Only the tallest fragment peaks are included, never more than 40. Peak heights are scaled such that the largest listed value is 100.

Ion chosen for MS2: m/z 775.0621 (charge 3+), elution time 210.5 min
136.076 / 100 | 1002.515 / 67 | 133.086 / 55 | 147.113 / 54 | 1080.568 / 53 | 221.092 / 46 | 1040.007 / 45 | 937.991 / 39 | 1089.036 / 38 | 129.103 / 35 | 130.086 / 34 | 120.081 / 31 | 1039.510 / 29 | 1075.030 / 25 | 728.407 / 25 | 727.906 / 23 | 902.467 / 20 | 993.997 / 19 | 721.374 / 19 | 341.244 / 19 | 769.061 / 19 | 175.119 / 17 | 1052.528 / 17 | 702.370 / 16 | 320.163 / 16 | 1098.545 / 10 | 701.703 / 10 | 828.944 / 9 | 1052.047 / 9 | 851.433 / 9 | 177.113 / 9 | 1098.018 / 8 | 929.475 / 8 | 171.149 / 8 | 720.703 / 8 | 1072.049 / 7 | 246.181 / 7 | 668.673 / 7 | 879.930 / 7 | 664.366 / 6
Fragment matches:
* 120.081 = F immonium
* 129.103 = y1-H2O
* 130.086 = y1-NH3
* 136.076 = Y immonium
* 147.113 = y1
* 221.092 = b2
* 246.181 = y2
* 320.163 = b3
* 701.703 = y18^3+
* 720.703 = y19^3+
* 727.906 = y12^2+
* 728.407 = y12^2+ 13C
* 769.061 = precursor-H2O^3+
* 828.944 = y14^2+
* 902.467 = y15^2+
* 929.475 = y16-NH3^2+
* 937.991 = y16^2+
* 993.997 = y17-NH3^2+
* 1002.515 = y17^2+
* 1039.510 = b18^2+
* 1040.007 = b18^2+ 13C
* 1052.047 = y18^2+
* 1072.049 = y19-NH3^2+
* 1080.568 = y19^2+
* 1089.036 = b19^2+
Possible peptides:
1. YGVEAFSDSLRRELSYFGVK (prob. 0.90)
Modifications: none | Formula: C106H159N27O32 | Precursor mass error: +0.0 ppm | Matched intensity: 76% | Backbone bonds with an ion: 9 of 19 | Observed mass: 2322.164 Da | Order not fixed by the main ion series: S7-D8, S9-G18

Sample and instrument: Sampled organism(s): Homo sapiens. Sample details: method: Q Exactive, LC-MS/MS. The protease here was trypsin. The method of fragmentation was HCD.